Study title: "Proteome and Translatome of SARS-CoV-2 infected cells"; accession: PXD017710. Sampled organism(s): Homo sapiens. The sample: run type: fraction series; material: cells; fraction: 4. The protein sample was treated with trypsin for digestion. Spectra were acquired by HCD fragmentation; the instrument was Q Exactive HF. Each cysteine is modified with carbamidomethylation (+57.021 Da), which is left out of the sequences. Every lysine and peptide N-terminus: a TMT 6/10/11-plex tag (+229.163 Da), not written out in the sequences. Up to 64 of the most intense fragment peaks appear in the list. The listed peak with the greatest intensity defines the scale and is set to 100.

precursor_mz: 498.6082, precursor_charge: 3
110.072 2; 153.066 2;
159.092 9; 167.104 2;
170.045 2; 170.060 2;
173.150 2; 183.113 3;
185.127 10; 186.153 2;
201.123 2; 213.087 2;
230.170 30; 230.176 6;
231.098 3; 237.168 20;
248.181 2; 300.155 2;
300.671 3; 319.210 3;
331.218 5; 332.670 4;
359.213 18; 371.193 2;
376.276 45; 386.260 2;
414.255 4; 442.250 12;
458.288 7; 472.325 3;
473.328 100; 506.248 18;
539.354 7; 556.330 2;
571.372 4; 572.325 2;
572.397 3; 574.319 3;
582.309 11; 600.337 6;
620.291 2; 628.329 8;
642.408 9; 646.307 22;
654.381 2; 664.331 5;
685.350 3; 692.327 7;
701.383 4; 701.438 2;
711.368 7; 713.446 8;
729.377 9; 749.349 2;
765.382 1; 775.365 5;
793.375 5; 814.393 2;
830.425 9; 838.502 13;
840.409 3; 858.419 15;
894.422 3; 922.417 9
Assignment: EM(+15.99)WTEVPK (firm)
Modified residues: oxidation on M2
Calculated monoisotopic mass: 1492.8001 Da
Error: +1.8 ppm
Matched intensity: 64%
Cleavages seen: 7 of 7
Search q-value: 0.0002
Protein: Small nuclear ribonucleoprotein Sm D2 (SNRPD2, P62316)
Location: 72-79
Species: Homo sapiens
Precursor neutral mass: 1492.803 Da
Order taken from the database: none
Ions assigned:
110.072 2 (?); 153.066 2 (?);
159.092 9 (imm W); 167.104 2 (?);
170.045 2 (?); 170.060 2 (?);
173.150 2 (?); 183.113 3 (?);
185.127 10 (?); 186.153 2 (?);
201.123 2 (?); 213.087 2 (int TE-H2O);
230.170 30 (cleaved tag); 230.176 6 (?);
231.098 3 (int TE); 237.168 20 (y(2) 2+);
248.181 2 (?); 300.155 2 (?);
300.671 3 (?); 319.210 3 (?);
331.218 5 (a(1)); 332.670 4 (?);
359.213 18 (b(1)); 371.193 2 (?);
376.276 45 (y(1)); 386.260 2 (?);
414.255 4 (?); 442.250 12 (b(2)-CH4SO);
458.288 7 (?); 472.325 3 (?);
473.328 100 (y(2)); 506.248 18 (b(2));
539.354 7 (?); 556.330 2 (?);
571.372 4 (?); 572.325 2 (?);
572.397 3 (y(3)); 574.319 3 (?);
582.309 11 (?); 600.337 6 (?);
620.291 2 (?); 628.329 8 (b(3)-CH4SO);
642.408 9 (?); 646.307 22 (?);
654.381 2 (?); 664.331 5 (a(3));
685.350 3 (?); 692.327 7 (b(3));
701.383 4 (?); 701.438 2 (y(4));
711.368 7 (?); 713.446 8 (?);
729.377 9 (b(4)-CH4SO); 749.349 2 (?);
765.382 1 (a(4)); 775.365 5 (b(4)-H2O);
793.375 5 (b(4)); 814.393 2 (?);
830.425 9 (?); 838.502 13 (?);
840.409 3 (?); 858.419 15 (b(5)-CH4SO);
894.422 3 (a(5)); 922.417 9 (b(5))